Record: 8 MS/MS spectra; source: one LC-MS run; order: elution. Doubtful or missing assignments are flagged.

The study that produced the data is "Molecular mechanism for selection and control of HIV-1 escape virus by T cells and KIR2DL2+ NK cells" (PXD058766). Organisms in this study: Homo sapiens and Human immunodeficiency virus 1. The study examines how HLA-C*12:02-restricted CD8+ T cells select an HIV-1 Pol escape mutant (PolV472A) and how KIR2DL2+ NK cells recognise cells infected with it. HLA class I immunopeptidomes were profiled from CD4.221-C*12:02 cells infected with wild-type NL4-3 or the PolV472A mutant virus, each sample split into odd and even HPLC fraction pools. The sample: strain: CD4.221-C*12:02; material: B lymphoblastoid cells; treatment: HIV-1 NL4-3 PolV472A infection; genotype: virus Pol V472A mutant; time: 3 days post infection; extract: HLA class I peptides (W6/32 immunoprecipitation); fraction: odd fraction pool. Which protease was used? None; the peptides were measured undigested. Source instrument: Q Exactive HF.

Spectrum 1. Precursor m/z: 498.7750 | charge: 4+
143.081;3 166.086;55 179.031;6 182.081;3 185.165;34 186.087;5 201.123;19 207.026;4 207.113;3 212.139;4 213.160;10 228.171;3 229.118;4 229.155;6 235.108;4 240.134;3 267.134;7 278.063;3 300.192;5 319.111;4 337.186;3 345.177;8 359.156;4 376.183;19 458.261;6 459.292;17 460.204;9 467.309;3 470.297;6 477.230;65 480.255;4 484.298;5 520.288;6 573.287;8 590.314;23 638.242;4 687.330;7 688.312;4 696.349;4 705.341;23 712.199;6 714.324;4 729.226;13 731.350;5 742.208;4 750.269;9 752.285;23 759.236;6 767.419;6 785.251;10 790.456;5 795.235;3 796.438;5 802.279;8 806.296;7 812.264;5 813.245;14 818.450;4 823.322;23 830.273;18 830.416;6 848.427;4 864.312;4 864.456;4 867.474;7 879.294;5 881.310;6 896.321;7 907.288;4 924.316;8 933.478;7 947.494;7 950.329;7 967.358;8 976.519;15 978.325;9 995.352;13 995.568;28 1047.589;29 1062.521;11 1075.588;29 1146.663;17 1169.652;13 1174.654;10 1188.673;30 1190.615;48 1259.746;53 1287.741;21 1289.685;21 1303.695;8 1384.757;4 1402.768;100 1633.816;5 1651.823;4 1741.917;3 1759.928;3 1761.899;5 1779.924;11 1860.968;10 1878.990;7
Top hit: IVKEFKRETGVDLTKDN
Assignment confidence: 99%
Mass error: +1.1 ppm | Protein: Stress-70 protein, mitochondrial (HSPA9, P38646)
Identified fragments:
1402.77: b12+
477.23: y4+
1259.75: a11+
185.17: a2+
1188.67: b10+
590.31: y5+
705.34: y6+
1287.74: b11+
376.18: y3+
1779.92: y15+
213.16: b2+
1860.97: y16-H2O+
460.20: y4-NH3+
345.18: int TKD
573.29: y5-NH3+
1878.99: y16+
687.33: y6-H2O+
458.26: int DLTK
470.30: b4+
1633.82: y14-H2O+
1761.90: y15-H2O+
688.31: y6-NH3+
1651.82: y14+
1384.76: b12-H2O+
359.16: y3-NH3+

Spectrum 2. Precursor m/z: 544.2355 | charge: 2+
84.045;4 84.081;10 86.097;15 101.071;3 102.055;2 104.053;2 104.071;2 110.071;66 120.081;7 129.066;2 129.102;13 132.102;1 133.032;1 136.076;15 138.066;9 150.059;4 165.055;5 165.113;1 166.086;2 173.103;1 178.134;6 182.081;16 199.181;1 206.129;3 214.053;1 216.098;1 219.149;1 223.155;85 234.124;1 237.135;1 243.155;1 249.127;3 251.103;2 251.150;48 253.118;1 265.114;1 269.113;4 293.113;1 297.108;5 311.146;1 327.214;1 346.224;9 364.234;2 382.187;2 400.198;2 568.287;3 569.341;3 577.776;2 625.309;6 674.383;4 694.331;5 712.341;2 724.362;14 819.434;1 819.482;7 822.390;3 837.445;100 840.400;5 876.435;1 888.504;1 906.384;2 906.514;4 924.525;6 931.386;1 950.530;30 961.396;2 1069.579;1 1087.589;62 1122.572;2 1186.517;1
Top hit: TM[Oxidation]KDDLADY
Assignment confidence: 40%
Identified fragments:
182.08: y1+
86.10: immonium L/I
136.08: immonium Y
84.08: immonium K-NH3
297.11: y2+
906.38: b8+
104.05: immonium M
Another precursor seems to contribute: HIIGRIESY [z=2] - b2+ 251.15, y2+ 269.11, b3+ 364.23, y6+ 724.36, b7+ 819.48, y7+ 837.45, b8+ 906.51, y8+ 950.53

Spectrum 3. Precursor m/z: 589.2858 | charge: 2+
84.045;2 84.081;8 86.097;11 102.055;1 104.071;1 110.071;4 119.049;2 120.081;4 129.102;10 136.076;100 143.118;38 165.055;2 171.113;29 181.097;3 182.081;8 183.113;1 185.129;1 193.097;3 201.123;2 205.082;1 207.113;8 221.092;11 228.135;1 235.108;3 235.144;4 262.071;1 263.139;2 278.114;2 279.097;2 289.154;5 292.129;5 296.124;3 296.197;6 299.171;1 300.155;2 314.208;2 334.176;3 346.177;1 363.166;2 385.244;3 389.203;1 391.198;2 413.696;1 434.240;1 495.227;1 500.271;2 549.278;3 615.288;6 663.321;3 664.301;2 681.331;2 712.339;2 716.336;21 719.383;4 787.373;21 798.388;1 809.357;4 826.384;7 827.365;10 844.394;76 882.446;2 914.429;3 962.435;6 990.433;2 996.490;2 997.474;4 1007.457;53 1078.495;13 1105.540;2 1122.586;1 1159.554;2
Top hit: VAYGATRYNY
Assignment confidence: 99%
Mass error: +0.6 ppm | Protein: ATP synthase F(0) complex subunit e, mitochondrial (ATP5ME, P56385)
Identified fragments:
136.08: immonium Y
844.39: y7+
1007.46: y8+
143.12: a2+
171.11: b2+
716.34: y5+
787.37: y6+
1078.50: y9+
221.09: int YG
827.37: y7-NH3+
182.08: y1+
207.11: int AY-CO
826.38: y7-H2O+
615.29: y4+
292.13: int AYG
719.38: b7+
235.11: int AY
334.18: b3+
193.10: int YG-CO
296.12: y2+
363.17: int AYGA
278.11: y2-H2O+
279.10: y2-NH3+
882.45: b8+
391.20: b4+
996.49: b9+
990.43: y8-NH3+
495.23: y8-H2O++
413.70: y7-H2O++

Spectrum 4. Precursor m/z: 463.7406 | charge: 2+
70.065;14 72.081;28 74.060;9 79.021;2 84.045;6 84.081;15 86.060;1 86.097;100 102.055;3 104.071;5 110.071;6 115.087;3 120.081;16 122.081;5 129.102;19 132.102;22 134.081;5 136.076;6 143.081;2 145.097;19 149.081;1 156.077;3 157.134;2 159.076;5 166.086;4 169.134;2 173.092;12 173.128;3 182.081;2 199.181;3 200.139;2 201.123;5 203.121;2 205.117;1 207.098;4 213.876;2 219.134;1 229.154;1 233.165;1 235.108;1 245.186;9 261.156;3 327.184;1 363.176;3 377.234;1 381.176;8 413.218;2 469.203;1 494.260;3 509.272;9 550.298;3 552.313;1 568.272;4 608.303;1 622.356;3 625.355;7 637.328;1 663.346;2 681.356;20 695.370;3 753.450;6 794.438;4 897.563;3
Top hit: AAFSPSHPL
Assignment confidence: 90%
Mass error: +0.9 ppm | Protein: Calmodulin-regulated spectrin-associated protein 1 (CAMSAP1, Q5T5Y3)
Identified fragments:
86.10: immonium L/I
132.10: y1+
120.08: immonium F
70.07: immonium P
110.07: immonium H
550.30: y5+
115.09: a2+
143.08: b2+
229.15: y2+
637.33: y6+

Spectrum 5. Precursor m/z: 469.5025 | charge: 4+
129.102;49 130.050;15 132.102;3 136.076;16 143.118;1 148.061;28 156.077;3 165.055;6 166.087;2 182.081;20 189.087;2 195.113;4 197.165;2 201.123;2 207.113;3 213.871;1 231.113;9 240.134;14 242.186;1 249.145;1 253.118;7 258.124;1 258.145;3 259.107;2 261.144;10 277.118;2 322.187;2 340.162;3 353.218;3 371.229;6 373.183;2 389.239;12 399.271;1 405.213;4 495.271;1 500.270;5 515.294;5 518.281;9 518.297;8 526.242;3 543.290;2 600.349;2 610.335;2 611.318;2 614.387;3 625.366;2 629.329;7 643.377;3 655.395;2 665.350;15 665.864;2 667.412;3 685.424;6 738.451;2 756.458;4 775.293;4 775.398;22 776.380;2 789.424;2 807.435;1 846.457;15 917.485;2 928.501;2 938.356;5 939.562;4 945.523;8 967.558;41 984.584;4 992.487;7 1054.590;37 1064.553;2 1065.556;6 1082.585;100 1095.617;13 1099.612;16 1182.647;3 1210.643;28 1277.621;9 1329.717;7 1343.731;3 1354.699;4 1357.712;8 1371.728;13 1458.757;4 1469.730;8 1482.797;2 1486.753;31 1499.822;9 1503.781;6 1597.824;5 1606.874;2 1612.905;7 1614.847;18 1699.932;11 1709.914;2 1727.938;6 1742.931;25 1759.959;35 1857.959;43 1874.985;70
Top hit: DTRGIFRVHQFEKIE
Assignment confidence: 99%
Mass error: +0.5 ppm | Protein: Serine--tRNA ligase, cytoplasmic (SARS1, P49591)
Identified fragments:
1082.59: b9+
1874.99: precursor+
1054.59: a9+
1759.96: y14+
1486.75: b12+
148.06: y1+
1210.64: b10+
1742.93: y14-NH3+
775.40: y6-H2O+
1614.85: b13+
846.46: b7+
130.05: y1-H2O+
665.35: y5+
240.13: int EK-H2O
389.24: y3+
1699.93: a14+
261.14: y2+
518.28: y4+
1357.71: b11+
518.30: int FEKI
1469.73: b12-NH3+
945.52: b8+
1329.72: a11+
1727.94: b14+
371.23: y3-H2O+
1065.56: b9-NH3+
1597.82: b13-NH3+
500.27: y4-H2O+
515.29: a5+
1458.76: a12+
405.21: int FEK
1182.65: a10+
258.15: int EK
259.11: int FE-H2O
1709.91: b14-H2O+
776.38: y6-NH3+
277.12: int FE
189.09: a2+
543.29: b5+
373.18: b3+
928.50: b8-NH3+
242.19: int KI

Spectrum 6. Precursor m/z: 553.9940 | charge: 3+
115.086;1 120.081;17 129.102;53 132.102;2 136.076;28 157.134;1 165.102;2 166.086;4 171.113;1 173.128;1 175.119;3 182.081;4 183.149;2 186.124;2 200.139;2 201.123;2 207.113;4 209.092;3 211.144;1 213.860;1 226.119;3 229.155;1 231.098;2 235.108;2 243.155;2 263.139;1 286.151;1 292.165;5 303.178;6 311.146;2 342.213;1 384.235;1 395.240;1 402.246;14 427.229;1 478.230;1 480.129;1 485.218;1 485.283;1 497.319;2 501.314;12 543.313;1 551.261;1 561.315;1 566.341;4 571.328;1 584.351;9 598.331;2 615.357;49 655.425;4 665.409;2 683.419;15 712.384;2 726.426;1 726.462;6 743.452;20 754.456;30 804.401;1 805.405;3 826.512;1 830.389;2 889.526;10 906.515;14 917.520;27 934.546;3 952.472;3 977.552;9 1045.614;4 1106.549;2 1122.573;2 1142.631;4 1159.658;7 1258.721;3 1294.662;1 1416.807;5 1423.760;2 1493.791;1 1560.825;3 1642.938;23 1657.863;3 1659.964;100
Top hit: RNLLSVAYKNVVGAR
Assignment confidence: 99%
Mass error: +1.3 ppm
Identified fragments:
1659.96: precursor+
615.36: y6+
754.46: b7+
136.08: immonium Y
917.52: b8+
743.45: y7+
683.42: b6+
402.25: y4+
906.52: y8+
501.31: y5+
889.53: a8+
584.35: b5+
977.55: y9+
1159.66: b10+
303.18: y3+
726.46: a7+
292.17: int YK
566.34: b5-H2O+
1045.61: b9+
1142.63: b10-NH3+
207.11: int AY-CO
655.43: a6+
175.12: y1+
1258.72: b11+
201.12: int LS
497.32: b4+
665.41: b6-H2O+
235.11: int AY
243.16: a2+
598.33: y6-NH3+
384.24: b3+
171.11: int VA
726.43: y7-NH3+
342.21: b6++
173.13: int LS-CO
286.15: y3-NH3+
571.33: b10-H2O++

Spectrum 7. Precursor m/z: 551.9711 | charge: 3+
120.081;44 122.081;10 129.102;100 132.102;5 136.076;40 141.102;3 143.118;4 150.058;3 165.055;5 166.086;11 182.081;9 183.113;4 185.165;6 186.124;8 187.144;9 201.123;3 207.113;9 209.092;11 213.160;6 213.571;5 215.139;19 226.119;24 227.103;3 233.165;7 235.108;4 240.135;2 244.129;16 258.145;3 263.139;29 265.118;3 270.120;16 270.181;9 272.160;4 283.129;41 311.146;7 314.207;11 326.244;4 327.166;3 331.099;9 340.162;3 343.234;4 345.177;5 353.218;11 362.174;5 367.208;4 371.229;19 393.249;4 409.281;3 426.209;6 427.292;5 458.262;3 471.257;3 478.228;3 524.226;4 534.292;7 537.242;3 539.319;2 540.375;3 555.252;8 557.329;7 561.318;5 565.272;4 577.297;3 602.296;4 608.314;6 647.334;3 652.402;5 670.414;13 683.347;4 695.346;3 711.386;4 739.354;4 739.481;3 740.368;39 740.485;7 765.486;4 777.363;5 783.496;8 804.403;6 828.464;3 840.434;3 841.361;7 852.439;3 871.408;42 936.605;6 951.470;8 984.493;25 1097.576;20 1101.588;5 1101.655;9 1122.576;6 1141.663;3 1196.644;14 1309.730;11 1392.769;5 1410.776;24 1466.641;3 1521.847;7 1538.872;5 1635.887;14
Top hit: DKTLVLLMGKEGVHGG
Assignment confidence: 99%
Mass error: -0.3 ppm | Protein: Profilin-1 (PFN1, P07737)
Identified fragments:
871.41: y9+
740.37: y8+
984.49: y10+
1410.78: y14+
226.12: b2-H2O+
1097.58: y11+
244.13: b2+
270.12: y3+
1196.64: y12+
670.41: b6+
1309.73: y13+
314.21: int TLV
555.25: y6+
783.50: b7+
557.33: b5+
1521.85: b14+
426.21: y5+
652.40: b6-H2O+
345.18: b3+
362.17: y8-NH3++
427.29: int TLVL
1538.87: y15+
1392.77: y14-H2O+
326.24: int LVL
343.23: int KTL
683.35: y7+
765.49: b7-H2O+
537.24: y6-H2O+
227.10: b2-NH3+
458.26: b4+
327.17: b3-H2O+
539.32: b5-H2O+
Another precursor seems to contribute: YAKDVKFGADARALM [z=3] - y1+ 150.06, b2+ 235.11, b4+ 478.23, y5+ 561.32, b5+ 577.30, y8+ 804.40, y9+ 951.47

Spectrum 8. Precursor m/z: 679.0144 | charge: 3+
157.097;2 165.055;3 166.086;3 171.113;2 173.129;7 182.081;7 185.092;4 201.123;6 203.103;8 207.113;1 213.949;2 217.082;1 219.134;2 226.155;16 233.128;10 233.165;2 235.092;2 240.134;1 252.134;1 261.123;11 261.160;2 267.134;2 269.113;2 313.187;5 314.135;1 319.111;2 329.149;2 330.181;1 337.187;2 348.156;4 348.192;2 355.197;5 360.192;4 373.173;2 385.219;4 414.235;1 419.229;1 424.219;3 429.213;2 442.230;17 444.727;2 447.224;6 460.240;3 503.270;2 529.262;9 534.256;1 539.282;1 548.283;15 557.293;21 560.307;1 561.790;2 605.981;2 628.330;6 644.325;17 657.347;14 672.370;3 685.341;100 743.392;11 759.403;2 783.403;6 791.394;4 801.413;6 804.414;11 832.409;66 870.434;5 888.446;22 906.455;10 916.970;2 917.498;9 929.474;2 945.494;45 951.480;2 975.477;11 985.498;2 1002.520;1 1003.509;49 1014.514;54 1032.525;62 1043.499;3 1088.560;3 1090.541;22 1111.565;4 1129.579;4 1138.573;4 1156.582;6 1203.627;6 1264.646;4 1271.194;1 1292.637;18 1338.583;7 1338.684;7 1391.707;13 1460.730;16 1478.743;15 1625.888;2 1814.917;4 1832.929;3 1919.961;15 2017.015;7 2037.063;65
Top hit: RVEYHFLSPYVSPKESP
Assignment confidence: 99%
Mass error: +0.1 ppm | Protein: Transferrin receptor protein 1 (TFRC, P02786)
Identified fragments:
685.34: b5+
832.41: b6+
1032.53: b8+
1014.51: b8-H2O+
1003.51: y9+
945.49: b7+
1090.54: y10+
888.45: y8-H2O+
557.29: y5+
1292.64: b10+
442.23: y4-H2O+
644.33: y6+
1460.73: b12-H2O+
226.16: int PK
1919.96: b16+
1478.74: b12+
548.28: b4+
657.35: a5+
1391.71: b11+
743.39: y7+
804.41: a6+
261.12: int PY
233.13: int PY-CO
906.46: y8+
917.50: a7+
203.10: y2+
173.13: int LS-CO
447.22: int SPYV
201.12: int LS
1203.63: y11+
313.19: int SPK
355.20: int PKE
1264.65: a10+
1111.57: b9-H2O+
185.09: y2-H2O+
348.16: int SPY
360.19: int PYV
1814.92: b15-H2O+
385.22: b3+
1129.58: b9+
460.24: y4+
1832.93: b15+
672.37: int PYVSPK
261.16: int FL
916.97: b15++
337.19: int PKE-H2O
951.48: b16-H2O++
233.17: int FL-CO
348.19: int FLS
985.50: y9-H2O+
444.73: y8-H2O++
217.08: int ES
314.14: y3-H2O+
330.18: int FLS-H2O
539.28: y5-H2O+